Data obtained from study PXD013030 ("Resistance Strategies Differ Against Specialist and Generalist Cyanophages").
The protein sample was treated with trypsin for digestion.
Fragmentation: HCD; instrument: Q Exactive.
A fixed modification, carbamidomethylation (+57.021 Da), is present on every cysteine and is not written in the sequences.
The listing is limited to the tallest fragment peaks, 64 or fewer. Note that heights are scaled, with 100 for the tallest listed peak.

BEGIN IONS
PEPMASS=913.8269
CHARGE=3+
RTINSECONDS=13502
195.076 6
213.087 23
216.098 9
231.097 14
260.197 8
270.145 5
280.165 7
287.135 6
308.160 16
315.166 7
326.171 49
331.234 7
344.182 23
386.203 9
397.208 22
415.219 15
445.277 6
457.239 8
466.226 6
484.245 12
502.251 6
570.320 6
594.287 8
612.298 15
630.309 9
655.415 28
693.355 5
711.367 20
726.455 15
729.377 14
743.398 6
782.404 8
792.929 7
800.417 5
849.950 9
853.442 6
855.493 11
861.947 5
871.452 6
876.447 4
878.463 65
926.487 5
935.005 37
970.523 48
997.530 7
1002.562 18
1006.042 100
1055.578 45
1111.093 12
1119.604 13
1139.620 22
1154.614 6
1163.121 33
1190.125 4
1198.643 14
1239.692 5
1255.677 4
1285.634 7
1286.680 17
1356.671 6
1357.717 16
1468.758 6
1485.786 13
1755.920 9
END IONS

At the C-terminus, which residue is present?
Lysine, written K.

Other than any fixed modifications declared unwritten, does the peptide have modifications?
Nope.

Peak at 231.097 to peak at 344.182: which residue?
Spacing 113.085 -> leucine or isoleucine (L/I), residue mass 113.084.

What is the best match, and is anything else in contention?
ETLASQVAALGNVQAFHFEAPLNALK
Conf.: good, 90%

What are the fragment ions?
y2 +LK	260.20
y3 +A	331.23
y4 +N	445.28
y6 +PL	655.42
y7 +A	726.46
y8 +E	855.49
y9 +F	1002.56
y10 +H	1139.62
y11 +F	1286.68
y12 +A	1357.72
y13 +Q	1485.79
y13^2	743.40
y14^2 +V	792.93
y15^2 +N	849.95
y16 +G	1755.92
y16^2	878.46
y17^2 +L	935.01
y18^2 +A	970.52
y19^2 +A	1006.04
y20^2 +V	1055.58
y21^2 +Q	1119.60
y22^2 +S	1163.12
y23^2 +A	1198.64
b2 +ET	231.10
b3 +L	344.18
b4 +A	415.22
b5 +S	502.25
b6 +Q	630.31
b7 +V	729.38
b8 +A	800.42
b9 +A	871.45
y13-17	1468.76
y17-17^2	926.49
y19-17^2	997.53
y21-17^2	1111.09
y22-17^2	1154.61
y23-17^2	1190.13
b2-18	213.09
b3-18	326.17
b4-18	397.21
b5-18	484.25
b6-18	612.30
b7-18	711.37
b8-18	782.40
b9-18	853.44
int SQ	216.10
int ASQ	287.14
int SQV	315.17
int ASQV	386.20

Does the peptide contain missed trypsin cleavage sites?
Zero.

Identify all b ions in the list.
b2, b3, b4, b5, b6, b7, b8 and b9.

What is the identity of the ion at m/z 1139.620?
The ion y10 gives the peak at m/z 1139.620; it corresponds to the last 10 residues (HFEAPLNALK), charge 1+.

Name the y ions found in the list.
y2, y3, y4, y6, y7, y8, y9, y10, y11, y12, y13, y14, y15, y16, y17, y18, y19, y20, y21, y22 and y23.